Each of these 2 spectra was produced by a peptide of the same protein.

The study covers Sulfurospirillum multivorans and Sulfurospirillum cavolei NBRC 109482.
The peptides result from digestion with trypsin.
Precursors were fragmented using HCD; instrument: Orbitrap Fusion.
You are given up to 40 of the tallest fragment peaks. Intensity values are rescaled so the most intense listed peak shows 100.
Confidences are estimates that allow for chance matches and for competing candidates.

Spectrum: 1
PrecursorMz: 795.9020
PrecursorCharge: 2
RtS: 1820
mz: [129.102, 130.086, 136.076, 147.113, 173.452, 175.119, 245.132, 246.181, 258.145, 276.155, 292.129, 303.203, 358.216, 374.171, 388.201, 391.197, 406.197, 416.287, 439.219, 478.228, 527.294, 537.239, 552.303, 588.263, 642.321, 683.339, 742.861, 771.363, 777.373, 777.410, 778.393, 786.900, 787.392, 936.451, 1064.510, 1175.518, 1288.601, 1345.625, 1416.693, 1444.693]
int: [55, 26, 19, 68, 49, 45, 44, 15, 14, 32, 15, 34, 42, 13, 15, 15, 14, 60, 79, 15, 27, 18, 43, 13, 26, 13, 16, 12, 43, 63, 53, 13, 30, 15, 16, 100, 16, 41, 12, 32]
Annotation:
y1: 147.113
y2: 246.181
y3: 303.203
y4: 416.287
y10: 1064.510
b5: 527.294
b6: 642.321
b7: 771.363
b11: 1175.518
b11^2: 588.263
b12: 1288.601
b13: 1345.625
b14: 1444.693
y1-H2O: 129.102
y1-NH3: 130.086
y14-H2O: 1416.693
b9-H2O^2: 478.228
p-H2O^2: 786.900
p-NH3^2: 787.392
First choice: RIAADDETTSDLGVK, 0.99

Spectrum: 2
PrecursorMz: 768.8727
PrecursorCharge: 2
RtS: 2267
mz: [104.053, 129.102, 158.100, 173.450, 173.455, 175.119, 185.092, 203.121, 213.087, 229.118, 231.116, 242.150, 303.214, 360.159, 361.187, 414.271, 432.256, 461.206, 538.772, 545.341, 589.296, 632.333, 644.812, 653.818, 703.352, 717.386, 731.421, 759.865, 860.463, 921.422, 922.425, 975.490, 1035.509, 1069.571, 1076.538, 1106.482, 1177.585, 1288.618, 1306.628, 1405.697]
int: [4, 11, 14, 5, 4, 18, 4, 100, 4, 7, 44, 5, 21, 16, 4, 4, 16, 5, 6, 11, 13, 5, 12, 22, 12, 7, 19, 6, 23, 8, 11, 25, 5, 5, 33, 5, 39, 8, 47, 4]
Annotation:
y1: 175.119
y2: 303.214
y3: 432.256
y4: 545.341
y5: 731.421
y6: 860.463
y7: 975.490
y8: 1076.538
y8^2: 538.772
y9: 1177.585
y9^2: 589.296
y10: 1306.628
y10^2: 653.818
y11: 1405.697
y11^2: 703.352
b2: 231.116
b3: 360.159
b4: 461.206
y10-H2O: 1288.618
y10-H2O^2: 644.812
a2: 203.121
p-H2O^2: 759.865
int(VE): 229.118
immonium M: 104.053
First choice: MVETTDEWIEKR, 0.99

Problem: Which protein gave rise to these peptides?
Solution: Beta-ketoacyl-[acyl-carrier-protein] synthase III (fabH, A0AA86DYF7, Sulfurospirillum multivorans).

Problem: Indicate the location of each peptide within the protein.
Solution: MVETTDEWIEKR (25-36), RIAADDETTSDLGVK (43-57).

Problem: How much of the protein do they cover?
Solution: The coverage comes to 27 of 330 residues, or 8%.